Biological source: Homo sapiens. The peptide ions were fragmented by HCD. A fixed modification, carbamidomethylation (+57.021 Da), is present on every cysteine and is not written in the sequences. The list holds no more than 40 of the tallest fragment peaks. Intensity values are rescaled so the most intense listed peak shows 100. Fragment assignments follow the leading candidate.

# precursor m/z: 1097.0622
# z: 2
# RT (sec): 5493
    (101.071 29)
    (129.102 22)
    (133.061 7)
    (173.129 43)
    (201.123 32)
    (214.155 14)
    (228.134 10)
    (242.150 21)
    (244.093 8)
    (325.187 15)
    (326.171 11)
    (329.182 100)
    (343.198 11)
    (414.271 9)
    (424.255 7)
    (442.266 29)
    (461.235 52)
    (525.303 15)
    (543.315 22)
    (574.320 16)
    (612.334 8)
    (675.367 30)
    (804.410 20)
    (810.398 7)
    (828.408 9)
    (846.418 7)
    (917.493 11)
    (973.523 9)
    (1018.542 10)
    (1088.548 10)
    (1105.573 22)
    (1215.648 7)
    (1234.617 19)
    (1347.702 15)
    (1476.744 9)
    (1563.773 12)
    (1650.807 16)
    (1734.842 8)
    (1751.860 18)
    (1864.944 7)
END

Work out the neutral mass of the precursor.
2192.110 Da [(m/z − 1.00728) × 2].

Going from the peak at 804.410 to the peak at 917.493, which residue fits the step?
Peak-to-peak difference 113.083; matches leucine or isoleucine (L/I), residue mass 113.084.

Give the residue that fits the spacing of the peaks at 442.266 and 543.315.
Gap 101.049: threonine (T), residue mass 101.048.

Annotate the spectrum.
y1 at 133.061, y4 at 461.235, y5 at 574.320, y6 at 675.367, y7 at 804.410, y8 at 917.493, y9 at 1018.542, y10 at 1105.573, y11 at 1234.617, y12 at 1347.702, y13 at 1476.744, y14 at 1563.773, y15 at 1650.807, y16 at 1751.860, y17 at 1864.944, b2 at 201.123, b3 at 329.182, b4 at 442.266, b5 at 543.315, b8 at 846.418, b10 at 1088.548, y2-H2O at 244.093, y16-NH3 at 1734.842, b4-H2O at 424.255, b5-H2O at 525.303, b6-H2O at 612.334, b8-H2O at 828.408, a2 at 173.129, a4 at 414.271, internal QL-CO at 214.155, internal VQ at 228.134, internal QL at 242.150, internal QLT-H2O at 325.187, internal QLT at 343.198, imm(Q) at 101.071

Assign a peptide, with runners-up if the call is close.
TVQLTSSELESTLETLKAEN 0.99